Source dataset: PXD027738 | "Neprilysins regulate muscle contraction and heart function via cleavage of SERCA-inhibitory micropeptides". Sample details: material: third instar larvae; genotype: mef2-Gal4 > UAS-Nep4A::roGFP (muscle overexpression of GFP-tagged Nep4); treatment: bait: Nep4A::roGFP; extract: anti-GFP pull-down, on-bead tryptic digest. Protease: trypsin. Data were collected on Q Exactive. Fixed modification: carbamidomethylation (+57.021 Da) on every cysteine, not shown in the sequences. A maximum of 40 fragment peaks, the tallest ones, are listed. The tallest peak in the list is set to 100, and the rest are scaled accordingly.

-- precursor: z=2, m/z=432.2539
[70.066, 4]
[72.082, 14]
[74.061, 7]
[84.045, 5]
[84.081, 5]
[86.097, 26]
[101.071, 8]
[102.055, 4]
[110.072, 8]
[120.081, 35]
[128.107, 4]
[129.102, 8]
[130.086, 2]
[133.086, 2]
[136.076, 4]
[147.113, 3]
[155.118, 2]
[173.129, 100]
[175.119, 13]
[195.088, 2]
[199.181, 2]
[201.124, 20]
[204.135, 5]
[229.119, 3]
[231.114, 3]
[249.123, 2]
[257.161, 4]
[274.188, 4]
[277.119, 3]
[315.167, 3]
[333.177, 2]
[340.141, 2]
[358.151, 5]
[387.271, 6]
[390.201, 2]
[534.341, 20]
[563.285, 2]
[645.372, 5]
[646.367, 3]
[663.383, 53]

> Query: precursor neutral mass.
Evaluating 2 × (m/z − 1.00728) gives 862.493 Da.

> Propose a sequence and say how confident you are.
TVEFLVR
Est. probability: 99%

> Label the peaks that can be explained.
72.082 imm V, 74.061 a(1), 84.045 imm E-H2O, 86.097 imm L/I, 102.055 imm E, 120.081 imm F, 173.129 a(2), 175.119 y(1), 201.124 b(2), 229.119 internal-VE, 249.123 internal-EF-CO, 257.161 y(2)-NH3, 274.188 y(2), 277.119 internal-EF, 387.271 y(3), 390.201 internal-EFL, 534.341 y(4), 645.372 y(5)-H2O, 663.383 y(5)

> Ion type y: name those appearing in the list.
y1, y2, y3, y4 and y5.

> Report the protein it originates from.
AT02348p (UQCR-C2, Q9VV75), residues 339 to 345.

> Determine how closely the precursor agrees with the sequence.
m/z calculated: 432.2529. Resulting error: +2.3 ppm.